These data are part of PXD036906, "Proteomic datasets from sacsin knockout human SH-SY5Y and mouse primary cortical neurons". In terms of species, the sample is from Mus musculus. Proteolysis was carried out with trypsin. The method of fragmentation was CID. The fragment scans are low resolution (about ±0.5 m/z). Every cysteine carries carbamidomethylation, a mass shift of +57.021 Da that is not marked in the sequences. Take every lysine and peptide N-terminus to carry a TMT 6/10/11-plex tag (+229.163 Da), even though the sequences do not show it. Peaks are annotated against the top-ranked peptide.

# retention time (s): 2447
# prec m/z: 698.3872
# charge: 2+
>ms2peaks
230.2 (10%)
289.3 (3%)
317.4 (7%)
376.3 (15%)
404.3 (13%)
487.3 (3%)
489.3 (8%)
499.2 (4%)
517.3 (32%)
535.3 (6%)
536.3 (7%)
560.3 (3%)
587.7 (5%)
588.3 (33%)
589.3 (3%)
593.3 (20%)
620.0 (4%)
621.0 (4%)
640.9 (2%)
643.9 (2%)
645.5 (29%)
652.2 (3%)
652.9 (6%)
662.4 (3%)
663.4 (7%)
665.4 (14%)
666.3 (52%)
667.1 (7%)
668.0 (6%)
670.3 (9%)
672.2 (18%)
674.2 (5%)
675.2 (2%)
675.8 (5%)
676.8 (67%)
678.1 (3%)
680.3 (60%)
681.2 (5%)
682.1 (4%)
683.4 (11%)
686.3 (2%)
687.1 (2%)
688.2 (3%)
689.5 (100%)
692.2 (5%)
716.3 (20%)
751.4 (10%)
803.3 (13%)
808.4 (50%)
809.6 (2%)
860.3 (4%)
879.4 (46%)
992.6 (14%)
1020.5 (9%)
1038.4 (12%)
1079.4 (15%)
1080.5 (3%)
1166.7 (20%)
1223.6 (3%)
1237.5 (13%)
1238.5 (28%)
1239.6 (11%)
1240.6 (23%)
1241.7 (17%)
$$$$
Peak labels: 536.3 is y2, 593.3 is y3, 680.3 is y4, 751.4 is y5, 808.4 is y6, 879.4 is y7, 992.6 is y8, 1079.4 is y9, 404.3 is b2, 517.3 is b3, 588.3 is b4, 645.5 is b5, 716.3 is b6, 803.3 is b7, 860.3 is b8, 1020.5 is b9, 662.4 is y4-H2O, 663.4 is y4-NH3, 499.2 is b3-H2O, 289.3 is a1, 489.3 is a3, 560.3 is a4, 376.3 is y1 or a2, 689.5 is parent-H2O 2+, 589.3 is b4 isotope, 681.2 is y4 isotope, 1080.5 is y9 isotope
Peptide: SSLAGASGCK, probability 99%
Molecular formula: C52[13C]8H104N14[15N]2O19S
Theoretical neutral mass: 1394.7593 Da
Precursor error: +0.4 ppm
Backbone bonds with an ion: 9 of 9
Species: Mus musculus
Order taken from the database: none